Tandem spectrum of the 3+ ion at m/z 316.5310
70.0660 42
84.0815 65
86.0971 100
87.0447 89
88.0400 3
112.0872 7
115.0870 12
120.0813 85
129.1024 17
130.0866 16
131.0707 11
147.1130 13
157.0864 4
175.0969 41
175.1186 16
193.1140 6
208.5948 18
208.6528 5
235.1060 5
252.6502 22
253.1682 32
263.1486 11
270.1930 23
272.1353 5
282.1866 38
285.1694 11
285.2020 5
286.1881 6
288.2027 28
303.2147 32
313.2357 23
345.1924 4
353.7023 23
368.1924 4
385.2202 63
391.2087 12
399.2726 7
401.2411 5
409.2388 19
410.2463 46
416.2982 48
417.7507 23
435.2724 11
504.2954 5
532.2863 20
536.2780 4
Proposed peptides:
- DLRFLRK (30%)
- DLRFRLK (10%)
- DLRFRIK (10%)
- anything else (50%)
Peaks accounted for for the first candidate:
147.11	y1 +K
303.21	y2 +R
416.30	y3 +L
208.65	y3^2+
282.19	y4^2+ +F
385.22	b3 +DLR
193.11	b3^2+
532.29	b4 +F
401.24	b6^2+ +LR
129.10	y1-18
130.09	y1-17
285.20	y2-18
286.19	y2-17
399.27	y3-17
368.19	b3-17
88.04	a1
504.30	a4
270.19	LR internal
84.08	imm K-17
86.10	imm L/I
112.09	imm R-17
120.08	imm F

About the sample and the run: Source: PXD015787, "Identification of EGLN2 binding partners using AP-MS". organism=Homo sapiens. GST pull-down from cell lysates; proteins reduced, alkylated and trypsin-digested overnight; peptides desalted and analysed by nanoLC-MS/MS on Easy nLC 1000 coupled to Q Exactive HF. Experimental condition: material: cell lysate GST pull-down; extract: GST affinity purification, tryptic peptides. The peptides come from proteins digested with trypsin. MS/MS fragmentation: HCD.